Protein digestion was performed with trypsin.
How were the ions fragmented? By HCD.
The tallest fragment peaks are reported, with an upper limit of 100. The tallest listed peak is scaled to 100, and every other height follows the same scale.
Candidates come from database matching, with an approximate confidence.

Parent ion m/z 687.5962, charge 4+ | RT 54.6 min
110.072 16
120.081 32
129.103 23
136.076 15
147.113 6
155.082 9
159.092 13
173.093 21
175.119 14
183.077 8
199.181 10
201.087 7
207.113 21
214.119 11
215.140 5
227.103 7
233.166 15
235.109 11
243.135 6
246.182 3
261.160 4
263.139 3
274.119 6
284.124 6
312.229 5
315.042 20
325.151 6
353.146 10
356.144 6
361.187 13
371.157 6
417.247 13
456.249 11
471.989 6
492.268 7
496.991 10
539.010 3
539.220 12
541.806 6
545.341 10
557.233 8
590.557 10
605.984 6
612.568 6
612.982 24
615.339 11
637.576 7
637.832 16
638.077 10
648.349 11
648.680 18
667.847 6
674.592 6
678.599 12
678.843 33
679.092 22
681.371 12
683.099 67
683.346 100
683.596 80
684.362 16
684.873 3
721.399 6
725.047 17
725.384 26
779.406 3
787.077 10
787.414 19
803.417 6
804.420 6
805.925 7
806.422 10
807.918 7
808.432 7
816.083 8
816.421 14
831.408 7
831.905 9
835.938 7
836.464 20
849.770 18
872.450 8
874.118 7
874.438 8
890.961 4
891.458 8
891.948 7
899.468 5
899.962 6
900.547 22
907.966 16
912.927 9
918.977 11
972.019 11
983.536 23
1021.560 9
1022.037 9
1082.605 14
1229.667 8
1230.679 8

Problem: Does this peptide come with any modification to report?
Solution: No modification to report.

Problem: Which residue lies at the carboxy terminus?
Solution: That is arginine (R).

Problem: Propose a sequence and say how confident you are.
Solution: EATSWMVKAETFHFVFGSFKLER
Match probability: 99%

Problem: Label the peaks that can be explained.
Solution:
110.072	imm. H
120.081	imm. F
159.092	imm. W
173.093	a2
175.119	y1
183.077	b2-H2O
201.087	b2
207.113	int SF-CO
215.140	int LE-CO
235.109	int SF
243.135	int LE
274.119	int SW
284.124	b3-H2O
371.157	b4-H2O
417.247	y3
456.249	y11³⁺
492.268	y8²⁺
541.806	y9²⁺
545.341	y4
557.233	b5-H2O
615.339	y10²⁺
637.576	y21⁴⁺
637.832	y21⁴⁺ isotope
648.349	y16³⁺
648.680	y16³⁺ isotope
681.371	y17³⁺
683.099	parent-H2O⁴⁺
683.346	parent-NH3⁴⁺
683.596	parent-NH3⁴⁺ isotope
725.047	y18³⁺
725.384	y18³⁺ isotope
787.077	y19³⁺
787.414	y19³⁺ isotope
807.918	y13²⁺
816.083	y20³⁺
816.421	y20³⁺ isotope
836.464	y7
849.770	y21³⁺
872.450	y14²⁺
899.468	y15-NH3²⁺
899.962	y15-NH3²⁺ isotope
907.966	y15²⁺
972.019	y16²⁺
983.536	y8
1021.560	y17²⁺
1082.605	y9
1229.667	y10
1230.679	y10 isotope